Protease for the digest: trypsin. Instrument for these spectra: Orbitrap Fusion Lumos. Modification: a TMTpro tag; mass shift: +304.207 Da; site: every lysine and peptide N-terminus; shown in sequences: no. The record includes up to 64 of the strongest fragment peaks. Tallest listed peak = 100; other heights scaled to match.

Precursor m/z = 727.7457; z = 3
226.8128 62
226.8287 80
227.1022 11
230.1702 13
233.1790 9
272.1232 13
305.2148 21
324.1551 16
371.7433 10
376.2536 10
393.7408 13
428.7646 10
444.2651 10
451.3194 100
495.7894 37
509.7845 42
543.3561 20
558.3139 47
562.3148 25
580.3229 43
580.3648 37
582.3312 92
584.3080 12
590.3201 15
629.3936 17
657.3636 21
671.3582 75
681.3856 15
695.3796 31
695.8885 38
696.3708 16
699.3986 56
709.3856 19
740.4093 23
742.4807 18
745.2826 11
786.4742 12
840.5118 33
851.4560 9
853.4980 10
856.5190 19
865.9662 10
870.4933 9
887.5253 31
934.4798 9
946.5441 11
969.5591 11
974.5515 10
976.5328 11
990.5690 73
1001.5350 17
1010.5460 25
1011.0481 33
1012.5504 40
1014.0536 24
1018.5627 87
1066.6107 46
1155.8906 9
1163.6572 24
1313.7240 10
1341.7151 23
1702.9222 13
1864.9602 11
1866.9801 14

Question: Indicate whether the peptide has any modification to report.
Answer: Yes. On the peptide: deamidation on Q9.

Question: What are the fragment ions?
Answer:
ion	m/z
y1 +K	451.3194
y2 +E	580.3648
y4 +LF	840.5118
y5 +Q(deam)	969.5591
y6 +P	1066.6107
y7 +P	1163.6572
y7 2+	582.3312
b4	786.4742
b4 2+	393.7408
b5 +T	887.5253
b5 2+	444.2651
b6 +M	1018.5627
b6 2+	509.7845
b7 2+ +P	558.3139
b9 +PQ(deam)	1341.7151
b9 2+	671.3582
b12 2+ +LFE	865.9662
y12-H2O	1702.9222
b2-NH3	543.3561
b5-NH3	870.4933
b6-NH3	1001.5350
a6	990.5690
a9	1313.7240
internal PE	227.1022
internal PPQ(deam)	324.1551
internal PPQ(deam)LF	584.3080
intact tag	305.2148

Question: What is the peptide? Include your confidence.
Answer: RVPETMPPQ(deam)LFEK (confidence 99%)

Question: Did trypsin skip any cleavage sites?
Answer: 1, located after R1.

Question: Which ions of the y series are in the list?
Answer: y1, y2, y4, y5, y6 and y7.

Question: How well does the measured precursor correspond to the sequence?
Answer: The computed m/z is 727.7460; the error is therefore -0.4 ppm.

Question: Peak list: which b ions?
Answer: b4, b5, b6, b7, b9 and b12.